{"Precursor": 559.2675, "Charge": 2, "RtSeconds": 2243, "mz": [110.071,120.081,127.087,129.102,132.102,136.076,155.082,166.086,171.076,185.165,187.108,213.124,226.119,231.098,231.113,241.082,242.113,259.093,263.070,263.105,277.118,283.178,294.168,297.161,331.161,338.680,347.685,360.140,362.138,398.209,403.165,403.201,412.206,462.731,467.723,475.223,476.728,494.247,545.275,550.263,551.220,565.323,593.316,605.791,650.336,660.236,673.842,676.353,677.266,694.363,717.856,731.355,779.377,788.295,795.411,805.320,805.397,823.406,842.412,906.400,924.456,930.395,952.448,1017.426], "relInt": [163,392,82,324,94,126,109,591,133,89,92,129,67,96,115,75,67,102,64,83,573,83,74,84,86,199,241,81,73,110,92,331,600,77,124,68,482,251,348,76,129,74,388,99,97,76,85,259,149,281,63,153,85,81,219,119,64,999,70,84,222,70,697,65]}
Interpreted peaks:
- y1 +F, 166.086
- b2 +HR, 294.168
- b4 +AE, 494.247
- b5 +V, 593.316
- b5^2, 297.161
- b6 +T, 694.363
- b6^2, 347.685
- b7 +E, 823.406
- b7^2, 412.206
- b8 +E, 952.448
- b8^2, 476.728
- y2-H2O, 277.118
- b6-H2O, 676.353
- b6-H2O^2, 338.680
- b7-H2O, 805.397
- b7-H2O^2, 403.201
- b8-H2O^2, 467.723
- a5, 565.323
- a7, 795.411
- a8, 924.456
- parent-H2O^2, 550.263
- internal TE, 231.098
- internal EE-H2O, 241.082
- internal EE, 259.093
- internal TEE, 360.140
- imm(H), 110.071
- imm(F), 120.081
Best hit: HRAEVTEEF
Conf.: near certain, 99%
Molecular formula: C48H72N14O17
Monoisotopic mass: 1116.5200 Da
Error: +0.4 ppm
Cleavages seen: 6 of 8
Organism: Homo sapiens
Observed mass: 1116.520 Da
Stretches of unproven order: H1-R2, A3-E4

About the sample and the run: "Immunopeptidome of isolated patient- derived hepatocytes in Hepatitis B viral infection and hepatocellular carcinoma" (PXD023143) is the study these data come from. The analysed material came from Homo sapiens. The spectra come from peptides that were not subjected to protease digestion. The measurements used Orbitrap Fusion Lumos as the mass spectrometer and HCD for fragmentation.